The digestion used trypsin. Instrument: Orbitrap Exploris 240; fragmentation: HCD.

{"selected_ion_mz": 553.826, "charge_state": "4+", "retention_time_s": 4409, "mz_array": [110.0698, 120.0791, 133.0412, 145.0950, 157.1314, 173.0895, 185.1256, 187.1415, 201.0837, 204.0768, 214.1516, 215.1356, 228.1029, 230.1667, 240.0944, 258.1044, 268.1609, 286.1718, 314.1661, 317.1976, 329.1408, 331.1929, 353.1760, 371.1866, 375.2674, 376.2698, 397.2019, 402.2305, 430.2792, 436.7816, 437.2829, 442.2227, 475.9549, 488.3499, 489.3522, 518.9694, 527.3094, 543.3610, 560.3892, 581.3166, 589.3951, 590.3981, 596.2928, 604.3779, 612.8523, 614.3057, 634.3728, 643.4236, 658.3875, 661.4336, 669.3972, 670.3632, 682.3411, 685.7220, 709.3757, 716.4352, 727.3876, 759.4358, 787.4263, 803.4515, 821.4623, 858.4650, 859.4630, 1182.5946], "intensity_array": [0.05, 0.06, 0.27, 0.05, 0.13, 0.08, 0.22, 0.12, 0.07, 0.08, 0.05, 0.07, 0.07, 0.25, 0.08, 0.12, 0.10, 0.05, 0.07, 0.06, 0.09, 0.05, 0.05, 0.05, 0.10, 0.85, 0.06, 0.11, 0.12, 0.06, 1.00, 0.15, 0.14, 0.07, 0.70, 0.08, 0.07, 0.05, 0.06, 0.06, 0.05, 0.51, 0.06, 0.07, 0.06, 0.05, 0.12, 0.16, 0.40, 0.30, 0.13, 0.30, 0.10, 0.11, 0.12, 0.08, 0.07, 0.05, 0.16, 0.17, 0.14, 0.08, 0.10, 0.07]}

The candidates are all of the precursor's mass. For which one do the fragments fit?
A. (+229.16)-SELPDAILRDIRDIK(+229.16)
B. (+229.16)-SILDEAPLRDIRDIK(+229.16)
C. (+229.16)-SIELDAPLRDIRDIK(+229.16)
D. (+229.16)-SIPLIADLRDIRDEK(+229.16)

Which one? B, (+229.16)-SILDEAPLRDIRDIK(+229.16). Matched b and y ions stand at 7 for A, 14 for B, 11 for C and 3 for D.

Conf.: 0.99
Assignments:
- 173.0895: int(EA-CO)
- 201.0837: int(EA)
- 230.1667: tag ion
- 317.1976: b1
- 376.2698: y1
- 430.2792: b2
- 437.2829: y5(2+)
- 475.9549: y10(3+)
- 489.3522: y2
- 518.9694: y11(3+)
- 543.3610: b3
- 604.3779: y3
- 612.8523: b9(2+)
- 658.3875: b4
- 669.3972: y9-NH3(2+)
- 670.3632: b10(2+)
- 759.4358: a5
- 787.4263: b5
- 858.4650: b6